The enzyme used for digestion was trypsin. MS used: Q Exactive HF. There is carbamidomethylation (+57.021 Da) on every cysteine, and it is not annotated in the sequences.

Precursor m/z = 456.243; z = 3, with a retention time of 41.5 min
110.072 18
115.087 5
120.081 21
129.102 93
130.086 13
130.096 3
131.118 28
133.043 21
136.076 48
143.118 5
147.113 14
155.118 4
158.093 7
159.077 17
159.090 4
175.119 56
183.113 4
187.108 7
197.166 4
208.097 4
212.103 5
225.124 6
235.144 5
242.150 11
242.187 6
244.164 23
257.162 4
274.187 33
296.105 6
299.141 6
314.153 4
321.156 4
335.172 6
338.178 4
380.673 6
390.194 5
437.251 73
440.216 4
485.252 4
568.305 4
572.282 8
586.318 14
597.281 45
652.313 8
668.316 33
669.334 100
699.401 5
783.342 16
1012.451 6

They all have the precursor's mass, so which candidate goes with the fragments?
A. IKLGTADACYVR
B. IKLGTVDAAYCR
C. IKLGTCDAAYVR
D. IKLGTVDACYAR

It is A, IKLGTADACYVR.

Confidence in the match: 0.98
Fragment ions:
175.119 → y1 +R
274.187 → y2 +V
437.251 → y3 +Y
597.281 → y4 +C
299.141 → y4²⁺
668.316 → y5 +A
783.342 → y6 +D
1012.451 → y9 +GTA
242.187 → b2 +IK
699.401 → b7
158.093 → y1-NH3
257.162 → y2-NH3
159.077 → internal GT
133.043 → imm C(cam)
136.076 → imm Y